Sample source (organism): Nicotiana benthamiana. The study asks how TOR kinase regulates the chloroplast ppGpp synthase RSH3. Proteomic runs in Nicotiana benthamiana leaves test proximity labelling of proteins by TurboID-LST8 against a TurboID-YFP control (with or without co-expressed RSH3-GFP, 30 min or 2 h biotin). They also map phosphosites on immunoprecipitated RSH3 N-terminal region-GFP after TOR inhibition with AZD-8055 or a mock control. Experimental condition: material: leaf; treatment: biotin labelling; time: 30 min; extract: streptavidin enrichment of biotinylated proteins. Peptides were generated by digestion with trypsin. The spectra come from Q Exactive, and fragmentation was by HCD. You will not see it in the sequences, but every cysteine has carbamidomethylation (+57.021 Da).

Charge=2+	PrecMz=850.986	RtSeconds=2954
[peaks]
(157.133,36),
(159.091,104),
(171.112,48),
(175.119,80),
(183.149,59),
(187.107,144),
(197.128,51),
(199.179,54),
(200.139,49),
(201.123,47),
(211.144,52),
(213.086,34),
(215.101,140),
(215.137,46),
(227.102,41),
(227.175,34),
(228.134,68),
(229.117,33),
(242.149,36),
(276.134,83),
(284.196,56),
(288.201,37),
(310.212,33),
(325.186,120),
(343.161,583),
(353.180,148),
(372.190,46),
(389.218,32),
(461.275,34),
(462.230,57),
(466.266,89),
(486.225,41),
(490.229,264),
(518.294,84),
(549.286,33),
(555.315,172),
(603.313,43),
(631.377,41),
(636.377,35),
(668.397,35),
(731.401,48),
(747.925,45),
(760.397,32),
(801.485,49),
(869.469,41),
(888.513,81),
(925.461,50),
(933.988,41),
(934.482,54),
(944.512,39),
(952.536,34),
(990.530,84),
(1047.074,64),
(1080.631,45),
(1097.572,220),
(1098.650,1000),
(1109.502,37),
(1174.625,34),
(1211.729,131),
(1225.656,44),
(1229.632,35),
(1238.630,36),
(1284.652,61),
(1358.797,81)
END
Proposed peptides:
1. DVQFLPISGLLGSNLK 99%
Modified residues: none
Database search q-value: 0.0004
Precursor neutral mass: 1699.957 Da
Order not shown by the fragments: D1-V2, P6-I7, G9-L10, S13-K16
Peak annotations:
y11 1098.65
b3 343.16
b4 490.23
a2 187.11
b2 215.10
y12 1211.73
y5 518.29
int QF 276.13
y9 888.51
y13 1358.80
int VQ 228.13
int LP-CO 183.15
a4 462.23
int GLL 284.20
int LL-CO 199.18
int LP 211.14
int VQ-CO 200.14
y8 801.49
int GL 171.11
int IS 201.12
int LGSN 372.19
y11-H2O 1080.63
b5 603.31
y6 631.38
y4 461.28
int LL 227.18
int QFL 389.22